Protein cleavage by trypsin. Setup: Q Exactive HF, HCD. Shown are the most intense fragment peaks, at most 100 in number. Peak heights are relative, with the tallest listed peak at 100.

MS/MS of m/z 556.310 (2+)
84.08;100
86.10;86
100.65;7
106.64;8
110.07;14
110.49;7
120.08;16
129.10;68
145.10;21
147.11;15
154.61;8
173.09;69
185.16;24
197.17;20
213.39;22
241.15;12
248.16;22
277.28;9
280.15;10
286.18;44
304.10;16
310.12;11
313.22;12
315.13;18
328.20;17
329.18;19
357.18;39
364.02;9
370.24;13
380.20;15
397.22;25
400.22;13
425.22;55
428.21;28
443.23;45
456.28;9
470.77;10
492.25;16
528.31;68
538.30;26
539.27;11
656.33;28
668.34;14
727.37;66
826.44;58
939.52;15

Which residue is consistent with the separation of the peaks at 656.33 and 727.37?
That is a gap of 71.04, so it matches alanine (A) (residue mass 71.04).

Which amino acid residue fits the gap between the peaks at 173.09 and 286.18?
The gap amounts to 113.09; the matching residue is leucine or isoleucine (L/I) at residue mass 113.08.

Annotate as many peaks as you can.
84.08 K-NH3 immonium
86.10 L/I immonium
110.07 H immonium
129.10 y1-H2O
145.10 a2
147.11 y1
173.09 b2
248.16 y2
286.18 b3
456.28 b5
656.33 y6
727.37 y7
826.44 y8
939.52 y9

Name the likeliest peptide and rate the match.
TAIVAVGHDTK, 99%

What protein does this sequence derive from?
Copper chaperone CopZ (SAMN05192540_0635, A0A1H4JXN9, Maribacter dokdonensis), residues 79 to 89.

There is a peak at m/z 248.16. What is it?
m/z 248.16 is labelled y2, which refers to the last 2 residues (TK), charge 1+.

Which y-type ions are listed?
y1, y2, y6, y7, y8 and y9.